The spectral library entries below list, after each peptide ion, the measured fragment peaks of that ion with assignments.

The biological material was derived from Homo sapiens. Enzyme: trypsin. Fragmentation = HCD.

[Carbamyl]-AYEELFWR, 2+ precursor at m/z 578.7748
120.081 8 imm(F)
129.102 2
136.076 100 imm(Y)
147.059 4
158.092 2 y1-NH3
159.092 5 imm(W)
171.113 4
175.054 3
175.086 3
175.119 19 y1
187.071 2
187.108 6
207.113 26
215.139 3 int(EL-CO)
217.082 2
233.092 5
233.164 2
235.108 8
241.081 3 int(EE-H2O)
243.133 3 int(EL)
249.123 2
251.121 2
259.092 10 int(EE)
265.118 11 int(YE-CO)
277.101 2
277.117 1
278.113 12 b2
279.170 7
293.113 13 int(YE)
299.150 2
300.155 7
306.160 3 int(FW-CO)
327.145 4
334.139 2
334.154 4 int(FW)
344.171 16 y2-NH3
354.166 3 int(EEL-H2O)
361.198 19 y2
364.150 4
372.176 4 int(EEL)
390.129 2
390.201 2 int(ELF)
407.156 8 b3
419.228 2
422.155 10 int(YEE)
434.127 2
447.223 3
491.239 6 y3-NH3
493.192 1
508.266 32 y3
535.287 1
536.197 4 b4
604.322 2 y4-NH3
621.350 36 y4
670.312 2
732.380 7 y5-H2O
750.393 47 y5
861.426 12 y6-H2O
879.435 55 y6
1042.498 25 y7
Probability: 99%

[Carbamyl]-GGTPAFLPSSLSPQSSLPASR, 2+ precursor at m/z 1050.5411
158.057 1 b2
169.097 22 int(PA)
175.119 5 y1
181.097 1
185.090 1 int(PS)
213.098 2
215.076 1
226.066 1
226.118 2 int(PQ)
231.108 3 a3
233.165 1
233.860 2
233.881 1
241.092 3 b3-H2O
259.103 20 b3
262.151 1 y2
264.061 1
270.141 1
279.173 1
288.171 10
295.140 1 int(SPQ-H2O)
300.035 1
303.687 1
313.149 2 int(SPQ)
316.165 43 y3-NH3
334.175 2
338.144 9 b4-H2O
356.156 12 b4
367.195 2
401.254 9
409.182 12 b5-H2O
413.213 3 y4-NH3
427.193 36 b5
429.247 9 int(PAFL)
430.241 30 y4
447.260 4
456.222 1
472.241 4 int(PSSLS)
495.254 2
513.256 1
528.259 2
531.261 1
543.324 5 y5
546.268 1 a6
556.253 6 b6-H2O
569.310 1
574.257 10 b6
626.333 1
630.348 2 y6
644.337 2
687.351 1 b7
707.880 1
717.388 2 y7
942.499 22 y9
944.513 2
1007.554 2
1029.526 17 y10
1142.618 5 y11
1199.571 9
1229.646 6 y12
1316.670 5 y13
1346.671 1
1383.705 1 b14
1395.721 5 y14-H2O
1397.698 2
1413.730 100 y14
1416.710 9
1526.811 16 y15
1673.866 5 y16
Probability: 99%